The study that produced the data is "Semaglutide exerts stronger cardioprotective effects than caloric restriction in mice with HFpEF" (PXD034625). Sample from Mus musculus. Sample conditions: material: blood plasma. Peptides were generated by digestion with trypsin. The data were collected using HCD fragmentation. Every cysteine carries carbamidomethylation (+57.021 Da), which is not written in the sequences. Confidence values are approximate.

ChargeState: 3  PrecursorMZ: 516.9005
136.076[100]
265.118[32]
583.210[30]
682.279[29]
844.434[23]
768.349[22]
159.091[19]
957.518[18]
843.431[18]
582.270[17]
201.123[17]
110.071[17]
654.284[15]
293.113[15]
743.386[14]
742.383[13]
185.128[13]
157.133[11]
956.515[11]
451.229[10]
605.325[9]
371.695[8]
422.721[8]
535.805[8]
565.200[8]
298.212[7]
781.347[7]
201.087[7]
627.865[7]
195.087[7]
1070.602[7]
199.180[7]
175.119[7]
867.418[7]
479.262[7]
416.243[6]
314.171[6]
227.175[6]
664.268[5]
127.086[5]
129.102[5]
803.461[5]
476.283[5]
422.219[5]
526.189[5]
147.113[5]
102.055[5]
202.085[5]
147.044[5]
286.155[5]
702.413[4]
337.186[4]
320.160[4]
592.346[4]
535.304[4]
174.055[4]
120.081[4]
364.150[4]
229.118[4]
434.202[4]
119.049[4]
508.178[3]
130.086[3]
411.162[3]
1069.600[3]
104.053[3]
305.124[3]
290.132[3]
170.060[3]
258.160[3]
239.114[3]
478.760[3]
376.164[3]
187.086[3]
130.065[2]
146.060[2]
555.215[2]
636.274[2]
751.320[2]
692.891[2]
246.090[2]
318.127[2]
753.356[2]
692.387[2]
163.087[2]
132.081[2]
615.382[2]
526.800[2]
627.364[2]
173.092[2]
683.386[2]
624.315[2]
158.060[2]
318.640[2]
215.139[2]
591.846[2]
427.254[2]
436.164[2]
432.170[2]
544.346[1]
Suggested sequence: HGTDDGVVWMNW[+3.9949]K
Confidence: 0.90
Not ruled out: n/a
PTMs: oxidation to kynurenine on W12
Formula: C68H97N19O21S
Intensity explained: 32%
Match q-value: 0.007
Neutral mass: 1547.680 Da
Peak identities: 104.053 [imm(M)], 110.071 [imm(H)], 129.102 [y1-H2O], 130.086 [y1-NH3], 147.113 [y1], 159.091 [imm(W)], 195.087 [b2], 320.160 [y2-NH3], 337.186 [y2], 376.164 [y5-NH3++], 411.162 [b4], 432.170 [internal-WMN], 434.202 [y3-NH3], 436.164 [internal-MNW[+3.9949]], 451.229 [y3], 508.178 [b5-H2O], 526.189 [b5], 555.215 [a6], 565.200 [b6-H2O], 582.270 [y4], 583.210 [b6], 654.284 [a7], 664.268 [b7-H2O], 682.279 [b7], 751.320 [y5-NH3], 753.356 [a8], 768.349 [y5], 781.347 [b8], 867.418 [y6]